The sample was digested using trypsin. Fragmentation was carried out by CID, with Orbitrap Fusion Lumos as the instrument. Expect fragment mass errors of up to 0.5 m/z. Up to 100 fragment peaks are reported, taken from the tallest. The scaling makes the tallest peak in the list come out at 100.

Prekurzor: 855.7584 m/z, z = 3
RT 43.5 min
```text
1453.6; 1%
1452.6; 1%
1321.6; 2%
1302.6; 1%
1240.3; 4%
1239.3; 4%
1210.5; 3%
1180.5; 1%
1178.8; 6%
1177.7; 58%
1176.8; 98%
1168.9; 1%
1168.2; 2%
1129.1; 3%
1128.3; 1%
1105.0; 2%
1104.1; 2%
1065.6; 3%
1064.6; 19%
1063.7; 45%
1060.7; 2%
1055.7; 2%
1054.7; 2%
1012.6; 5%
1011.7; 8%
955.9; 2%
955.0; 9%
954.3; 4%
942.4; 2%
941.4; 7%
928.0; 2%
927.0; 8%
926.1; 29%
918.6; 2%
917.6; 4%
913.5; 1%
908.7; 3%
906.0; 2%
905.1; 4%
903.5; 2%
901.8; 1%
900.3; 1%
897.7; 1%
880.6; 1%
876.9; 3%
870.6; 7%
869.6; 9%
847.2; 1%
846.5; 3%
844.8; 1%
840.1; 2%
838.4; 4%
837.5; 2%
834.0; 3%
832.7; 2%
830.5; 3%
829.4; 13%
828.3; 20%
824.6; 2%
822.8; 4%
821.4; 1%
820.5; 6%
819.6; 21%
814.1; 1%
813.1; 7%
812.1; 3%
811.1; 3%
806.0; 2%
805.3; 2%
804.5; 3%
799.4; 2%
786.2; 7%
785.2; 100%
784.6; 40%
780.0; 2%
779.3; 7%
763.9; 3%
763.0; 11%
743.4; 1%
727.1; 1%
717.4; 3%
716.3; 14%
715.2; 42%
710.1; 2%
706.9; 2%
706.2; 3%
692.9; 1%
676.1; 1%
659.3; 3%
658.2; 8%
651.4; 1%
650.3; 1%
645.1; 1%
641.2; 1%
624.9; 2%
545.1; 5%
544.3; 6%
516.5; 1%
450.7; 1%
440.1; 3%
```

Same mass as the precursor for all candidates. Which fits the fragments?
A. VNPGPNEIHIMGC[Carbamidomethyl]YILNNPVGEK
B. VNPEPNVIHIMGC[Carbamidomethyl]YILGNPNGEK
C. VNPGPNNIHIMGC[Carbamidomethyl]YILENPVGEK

Choice B, VNPEPNVIHIMGC[Carbamidomethyl]YILGNPNGEK.

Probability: 99%
Peaks accounted for: 440.1 (b4); 544.3 (y5); 658.2 (y6); 659.3 (y6 isotope); 715.2 (y7); 716.3 (y7 isotope); 785.2 (y21³⁺); 828.3 (y8); 829.4 (y8 isotope); 846.5 (b8-NH3); 869.6 (b15²⁺); 926.1 (b16²⁺); 941.4 (y9); 942.4 (y9 isotope); 1011.7 (b18²⁺); 1063.7 (y19²⁺); 1176.8 (y21²⁺); 1321.6 (y12)